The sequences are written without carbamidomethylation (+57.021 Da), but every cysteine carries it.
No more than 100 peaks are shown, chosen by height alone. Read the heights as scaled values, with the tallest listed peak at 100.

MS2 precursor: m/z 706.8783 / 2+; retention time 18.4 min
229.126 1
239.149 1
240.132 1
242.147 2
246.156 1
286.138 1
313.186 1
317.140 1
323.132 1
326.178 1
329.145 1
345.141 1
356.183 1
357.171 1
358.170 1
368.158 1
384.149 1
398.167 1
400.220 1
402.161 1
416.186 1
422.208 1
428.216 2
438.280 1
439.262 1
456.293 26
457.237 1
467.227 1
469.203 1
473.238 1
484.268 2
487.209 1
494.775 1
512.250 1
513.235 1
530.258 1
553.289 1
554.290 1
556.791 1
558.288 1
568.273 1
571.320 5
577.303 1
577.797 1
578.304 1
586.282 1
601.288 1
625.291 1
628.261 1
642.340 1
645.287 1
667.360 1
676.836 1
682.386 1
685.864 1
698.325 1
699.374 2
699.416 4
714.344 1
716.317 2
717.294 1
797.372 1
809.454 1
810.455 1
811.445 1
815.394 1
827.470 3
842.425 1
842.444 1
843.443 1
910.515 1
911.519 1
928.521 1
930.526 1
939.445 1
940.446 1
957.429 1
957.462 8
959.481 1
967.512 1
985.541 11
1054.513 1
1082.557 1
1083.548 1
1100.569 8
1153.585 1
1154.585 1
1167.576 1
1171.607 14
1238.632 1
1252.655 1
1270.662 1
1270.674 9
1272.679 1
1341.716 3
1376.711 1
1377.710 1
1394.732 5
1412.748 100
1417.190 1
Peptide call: AAVADGTQKDPIAR, probability 0.99
PTMs: none | Monoisotopic mass: 1411.7419 Da | Error: +0.1 ppm | Matched intensity: 87% | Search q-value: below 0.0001 | Source protein: Proline iminopeptidase (CCNA_00357, A0A0H3C4C7) | Organism: Caulobacter vibrioides | Precursor neutral mass: 1411.742 Da | Residues whose order the peaks leave open: none
Interpreted peaks: 229.126 (y2-NH3); 242.147 (b3); 246.156 (y2); 286.138 (int(VAD)); 313.186 (b4); 345.141 (int(ADGT)); 400.220 (a5); 402.161 (int(DGTQ)); 428.216 (b5); 438.280 (y4-H2O); 439.262 (y4-NH3); 456.293 (y4); 467.227 (b6-H2O); 473.238 (int(TQKD)); 484.268 (y9-H2O++); 558.288 (a7); 568.273 (b7-H2O); 571.320 (y5); 577.303 (y11-H2O++); 577.797 (y11-NH3++); 578.304 (y11-NH3++ isotope); 586.282 (b7); 682.386 (y6-NH3); 699.416 (y6); 714.344 (b8); 827.470 (y7); 842.444 (b9); 843.443 (b9 isotope); 910.515 (y8-H2O); 911.519 (y8-H2O isotope); 928.521 (y8); 939.445 (b10-H2O); 940.446 (b10-H2O isotope); 957.462 (b10); 985.541 (y9); 1054.513 (b11); 1082.557 (y10-H2O); 1083.548 (y10-NH3); 1100.569 (y10); 1171.607 (y11); 1238.632 (b13); 1252.655 (y12-H2O); 1270.674 (y12); 1341.716 (y13); 1412.748 (parent)

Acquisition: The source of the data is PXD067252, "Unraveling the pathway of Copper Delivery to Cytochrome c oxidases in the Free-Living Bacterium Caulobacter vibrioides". Sample source (organism): Caulobacter vibrioides NA1000. Digestion: trypsin. Mass spectrometer used: timsTOF Pro.